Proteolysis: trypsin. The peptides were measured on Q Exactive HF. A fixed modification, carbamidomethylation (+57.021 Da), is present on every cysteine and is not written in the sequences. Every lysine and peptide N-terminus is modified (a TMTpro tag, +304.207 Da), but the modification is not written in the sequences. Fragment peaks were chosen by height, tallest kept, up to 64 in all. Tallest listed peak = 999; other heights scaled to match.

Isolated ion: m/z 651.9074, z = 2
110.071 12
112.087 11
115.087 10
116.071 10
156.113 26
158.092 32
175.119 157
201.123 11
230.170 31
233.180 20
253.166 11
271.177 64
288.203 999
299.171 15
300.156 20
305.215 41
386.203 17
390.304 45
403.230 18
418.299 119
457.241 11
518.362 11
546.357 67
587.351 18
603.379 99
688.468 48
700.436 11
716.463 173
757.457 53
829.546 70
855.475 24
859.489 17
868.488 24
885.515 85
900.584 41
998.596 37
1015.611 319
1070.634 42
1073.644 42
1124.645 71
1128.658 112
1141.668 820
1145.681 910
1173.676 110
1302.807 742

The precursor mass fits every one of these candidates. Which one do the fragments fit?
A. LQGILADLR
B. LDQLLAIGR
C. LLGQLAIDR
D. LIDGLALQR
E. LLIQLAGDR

Option A. Counting the matched b and y ions gives 14 for A, 3 for B, 8 for C, 3 for D and 3 for E.

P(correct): 0.99
Assigned peaks: [(175.119, "y1 +R"), (288.203, "y2 +L"), (403.230, "y3 +D"), (587.351, "y5 +LA"), (700.436, "y6 +I"), (757.457, "y7 +G"), (885.515, "y8 +Q"), (418.299, "b1 +L"), (546.357, "b2 +Q"), (603.379, "b3 +G"), (716.463, "b4 +I"), (829.546, "b5 +L"), (900.584, "b6 +A"), (1015.611, "b7 +D"), (158.092, "y1-NH3"), (271.177, "y2-NH3"), (386.203, "y3-NH3"), (457.241, "y4-NH3"), (868.488, "y8-NH3"), (390.304, "a1"), (518.362, "a2"), (688.468, "a4"), (1302.807, "p"), (299.171, "int. QGI"), (300.156, "int. LAD"), (112.087, "imm. R-NH3"), (305.215, "intact tag")]